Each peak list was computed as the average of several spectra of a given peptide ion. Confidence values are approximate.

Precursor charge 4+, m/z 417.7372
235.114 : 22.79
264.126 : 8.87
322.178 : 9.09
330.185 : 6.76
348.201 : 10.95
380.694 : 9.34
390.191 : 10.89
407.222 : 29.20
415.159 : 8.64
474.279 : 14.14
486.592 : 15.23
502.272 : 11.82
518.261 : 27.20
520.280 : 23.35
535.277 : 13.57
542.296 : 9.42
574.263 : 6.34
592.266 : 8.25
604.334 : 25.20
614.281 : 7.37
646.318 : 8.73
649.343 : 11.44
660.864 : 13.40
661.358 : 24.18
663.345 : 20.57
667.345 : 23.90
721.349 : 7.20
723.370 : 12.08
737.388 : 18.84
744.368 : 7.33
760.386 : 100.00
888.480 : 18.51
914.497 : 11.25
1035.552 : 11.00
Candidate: LPHATIFKPQQPYK 99%
Modified residues: none; Elemental formula: C80H122N20O19; Calculated monoisotopic mass: 1666.9195 Da; Intensity explained: 68%; Backbone bonds with an ion: 9 of 13
Assignments: 235.114 (int. PH), 330.185 (b3-H2O), 348.201 (b3), 380.694 (y6++), 390.191 (y3-NH3), 407.222 (y3), 486.592 (y12+++), 502.272 (b5-H2O), 518.261 (y4-NH3), 520.280 (b5), 535.277 (y4), 614.281 (int. PQQPY), 646.318 (y5-NH3), 660.864 (y11++), 663.345 (y5), 667.345 (int. PHATIF), 760.386 (y6), 888.480 (y7), 1035.552 (y8)

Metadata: Source species: Zea mays. Fragmented using CID.